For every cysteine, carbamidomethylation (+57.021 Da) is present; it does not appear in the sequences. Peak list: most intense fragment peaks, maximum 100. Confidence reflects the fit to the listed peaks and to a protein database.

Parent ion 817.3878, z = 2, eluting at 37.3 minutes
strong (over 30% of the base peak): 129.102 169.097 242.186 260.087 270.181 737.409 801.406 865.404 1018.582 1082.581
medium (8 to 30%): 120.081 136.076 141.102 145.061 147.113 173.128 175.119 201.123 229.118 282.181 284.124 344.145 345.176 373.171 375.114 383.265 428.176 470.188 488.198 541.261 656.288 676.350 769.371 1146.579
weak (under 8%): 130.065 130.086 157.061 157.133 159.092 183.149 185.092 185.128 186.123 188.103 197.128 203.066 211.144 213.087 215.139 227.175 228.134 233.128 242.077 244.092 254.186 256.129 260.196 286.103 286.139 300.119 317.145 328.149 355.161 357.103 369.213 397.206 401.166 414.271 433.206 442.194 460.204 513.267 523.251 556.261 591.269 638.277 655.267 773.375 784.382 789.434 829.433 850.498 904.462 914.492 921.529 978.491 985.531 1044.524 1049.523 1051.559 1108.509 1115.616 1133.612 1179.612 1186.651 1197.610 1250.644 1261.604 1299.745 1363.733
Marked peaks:
175.12 → y1 +R
655.27 → y4 +WM(+15.99)M(+15.99)
865.40 → y6 +PI
978.49 → y7 +I
1049.52 → y8 +A
1146.58 → y9 +P
1261.60 → y10 +D
145.06 → b2 +SG
260.09 → b3 +D
373.17 → b4 +L
488.20 → b5 +D
656.29 → b7 +PA
769.37 → b8 +I
591.27 → y4-CH4SO
801.41 → y6-CH4SO
914.49 → y7-CH4SO
985.53 → y8-CH4SO
1082.58 → y9-CH4SO
1197.61 → y10-CH4SO
242.08 → b3-H2O
355.16 → b4-H2O
470.19 → b5-H2O
638.28 → b7-H2O
345.18 → a4
460.20 → a5
282.18 → internal PAI
284.12 → internal DPA
286.14 → internal GDL
344.15 → internal DLD
397.21 → internal LDPA
401.17 → internal GDLD
159.09 → immonium W
Likeliest peptide: SGDLDPAIPIWM(+15.99)M(+15.99)R
Est. probability: 99%
Competing matches: none in contention
Molecular formula: C71H112N18O22S2
Calculated monoisotopic mass: 1632.7640 Da
Share of listed intensity explained: 47%
Cleavages seen: 9 of 13
From protein: Acetate kinase (ackA, B5Y7W0)
Observed mass: 1632.761 Da
Order not shown by the fragments: S1-G2, P9-I10, W11-M13

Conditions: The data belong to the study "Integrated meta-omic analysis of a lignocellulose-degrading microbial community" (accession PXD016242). Sample conditions: organism: SEM1b microbial consortium (Ruminiclostridium thermocellum, Coprothermobacter proteolyticus, Methanothermobacter thermautotrophicus and others); material: cells from culture; medium: spruce cellulose medium; time: 13 h. Cleavage enzyme: trypsin. Spectra were recorded on Q Exactive using HCD fragmentation.